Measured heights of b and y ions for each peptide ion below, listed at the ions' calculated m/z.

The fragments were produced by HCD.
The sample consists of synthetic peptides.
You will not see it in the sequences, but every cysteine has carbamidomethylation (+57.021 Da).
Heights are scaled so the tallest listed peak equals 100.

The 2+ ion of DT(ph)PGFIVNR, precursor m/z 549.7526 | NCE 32
175.119  12 y1
289.162  15 y2
297.048  12 b2
324.695  1 y5(2+)
388.230  49 y3
401.732  94 y7(2+)
451.122  4 b4
501.314  38 y4
648.383  39 y5
705.404  100 y6
802.457  72 y7
924.386  1 b8

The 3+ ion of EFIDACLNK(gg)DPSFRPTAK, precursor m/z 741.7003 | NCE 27
147.113  9 y1
218.150  3 y2
277.118  42 b2
390.202  3 b3
416.250  8 y4
452.256  60 y8(2+)
505.229  4 b4
509.769  5 y9(2+)
572.352  6 y5
576.266  3 b5
630.838  9 y10(2+)
687.860  25 y11(2+)
719.420  3 y6
744.402  27 y12(2+)
806.452  7 y7
824.417  46 y13(2+)
859.936  49 y14(2+)
903.505  80 y8
917.449  100 y15(2+)
973.991  52 y16(2+)
1018.532  17 y9
1374.712  5 y11

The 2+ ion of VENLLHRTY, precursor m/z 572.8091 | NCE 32
182.081  21 y1
229.118  48 b2
283.129  5 y2
288.648  4 y4(2+)
343.161  53 b3
345.190  7 y5(2+)
401.732  6 y6(2+)
431.748  6 b7(2+)
439.230  34 y3
456.245  14 b4
458.754  19 y7(2+)
482.272  5 b8(2+)
523.275  20 y8(2+)
569.329  2 b5
576.289  100 y4
689.373  91 y5
706.388  3 b6
802.457  32 y6
862.489  2 b7
916.500  77 y7
1045.542  23 y8